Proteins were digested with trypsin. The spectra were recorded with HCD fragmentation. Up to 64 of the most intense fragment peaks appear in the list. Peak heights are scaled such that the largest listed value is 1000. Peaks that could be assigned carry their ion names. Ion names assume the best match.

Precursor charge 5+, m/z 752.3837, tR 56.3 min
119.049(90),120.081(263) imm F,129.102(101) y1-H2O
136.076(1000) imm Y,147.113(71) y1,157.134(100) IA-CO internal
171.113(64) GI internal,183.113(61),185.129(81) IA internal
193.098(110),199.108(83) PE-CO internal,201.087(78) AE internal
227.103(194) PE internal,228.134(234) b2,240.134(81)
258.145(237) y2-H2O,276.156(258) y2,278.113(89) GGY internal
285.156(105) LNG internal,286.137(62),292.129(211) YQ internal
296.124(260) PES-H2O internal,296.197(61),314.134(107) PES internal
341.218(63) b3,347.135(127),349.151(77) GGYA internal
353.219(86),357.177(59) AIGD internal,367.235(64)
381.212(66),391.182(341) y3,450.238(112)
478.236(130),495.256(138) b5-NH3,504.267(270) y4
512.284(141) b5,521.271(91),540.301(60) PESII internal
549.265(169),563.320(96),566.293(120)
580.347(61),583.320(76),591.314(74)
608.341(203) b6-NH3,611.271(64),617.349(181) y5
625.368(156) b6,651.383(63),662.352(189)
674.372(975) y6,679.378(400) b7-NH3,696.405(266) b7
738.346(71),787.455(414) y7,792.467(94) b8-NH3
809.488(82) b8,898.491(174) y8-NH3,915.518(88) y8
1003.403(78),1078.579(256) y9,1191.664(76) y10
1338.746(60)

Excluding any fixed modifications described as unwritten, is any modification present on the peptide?
No.

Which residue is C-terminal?
K (lysine).

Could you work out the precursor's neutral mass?
With 1.00728 as the proton mass, (m/z − 1.00728) × 5 = 3756.882 Da.

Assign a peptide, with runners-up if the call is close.
INLNGIAIGDGYSDPESIIGGYAEFLYQIGLLDEK (prob. 98%)